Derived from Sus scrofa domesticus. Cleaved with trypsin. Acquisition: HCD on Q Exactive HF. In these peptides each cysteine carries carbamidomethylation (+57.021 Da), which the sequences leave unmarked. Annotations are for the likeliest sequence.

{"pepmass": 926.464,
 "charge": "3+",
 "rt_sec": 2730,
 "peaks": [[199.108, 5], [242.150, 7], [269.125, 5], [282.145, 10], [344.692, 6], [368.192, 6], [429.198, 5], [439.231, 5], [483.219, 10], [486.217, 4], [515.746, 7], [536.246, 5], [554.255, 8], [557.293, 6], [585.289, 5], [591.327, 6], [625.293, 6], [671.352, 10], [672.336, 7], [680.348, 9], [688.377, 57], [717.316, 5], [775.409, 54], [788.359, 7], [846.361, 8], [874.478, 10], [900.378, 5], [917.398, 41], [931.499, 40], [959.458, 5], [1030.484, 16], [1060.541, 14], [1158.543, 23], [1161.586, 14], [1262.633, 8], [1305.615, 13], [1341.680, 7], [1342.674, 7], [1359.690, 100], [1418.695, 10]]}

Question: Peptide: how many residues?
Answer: Peptide length = 26 residues.

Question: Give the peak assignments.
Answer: y5 (591.33), y6 +P (688.38), y6^2+ (344.69), y7 +S (775.41), y8 +V (874.48), y9 +G (931.50), y10 +E (1060.54), y11 +T (1161.59), y12 +T (1262.63), y13 +P (1359.69), y13^2+ (680.35), b5 (439.23), b6 +D (554.26), b7 +A (625.29), b8 +Y (788.36), b9 +E (917.40), b10 +I (1030.48), b11 +Q (1158.54), b12 +F (1305.62), b13 +I (1418.70), y6-NH3 (671.35), y13-H2O (1341.68), y13-NH3 (1342.67), b6-H2O (536.25), b9-NH3 (900.38), internal PT (199.11), internal IQ (242.15), internal PGN (269.13), internal SPP (282.15), internal PGNV (368.19), internal PTTE (429.20), internal PGNVD (483.22), internal PTTEG (486.22), internal PTTEGV (585.29)

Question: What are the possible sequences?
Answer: APGNVDAYEIQFIPTTEGVSPPFTAR
Conf.: 99%

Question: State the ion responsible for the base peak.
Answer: m/z: 1359.690 | Ion: y13 | Description: the last 13 residues (PTTEGVSPPFTAR), charge 1+